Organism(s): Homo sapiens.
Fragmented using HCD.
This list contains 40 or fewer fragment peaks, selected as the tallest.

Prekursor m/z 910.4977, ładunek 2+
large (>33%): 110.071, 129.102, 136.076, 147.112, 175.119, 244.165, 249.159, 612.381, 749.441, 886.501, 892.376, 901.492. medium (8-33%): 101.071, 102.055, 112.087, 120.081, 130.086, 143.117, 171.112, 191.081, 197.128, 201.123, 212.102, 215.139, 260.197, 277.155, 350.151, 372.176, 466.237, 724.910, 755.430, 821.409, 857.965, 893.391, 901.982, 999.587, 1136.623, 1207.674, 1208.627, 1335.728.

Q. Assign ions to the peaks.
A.
y_5	612.38
y_1	175.12
y_7	886.50
y_6	749.44
prec-H2O++	901.49
H immonium	110.07
b_3	372.18
y_8	999.59
y_9	1136.62
b_10	1208.63
y_10	1207.67
a_2	215.14
y_11	1335.73
y_12++	724.91
a_1	102.06
b_7	821.41
prec-NH3++	901.98
Q immonium	101.07
R-NH3 immonium	112.09
internal-PN	212.10

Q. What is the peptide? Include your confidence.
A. EIEIQAHLHHPNILR, almost certain

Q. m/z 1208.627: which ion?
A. For m/z 1208.627, the assignment is b_10: the first 10 residues (EIEIQAHLHH), charge 1+.

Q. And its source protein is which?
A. Aurora kinase B (AURKB, Q96GD4), residues 125 to 139.

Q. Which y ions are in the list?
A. y1, y5, y6, y7, y8, y9, y10, y11 and y12.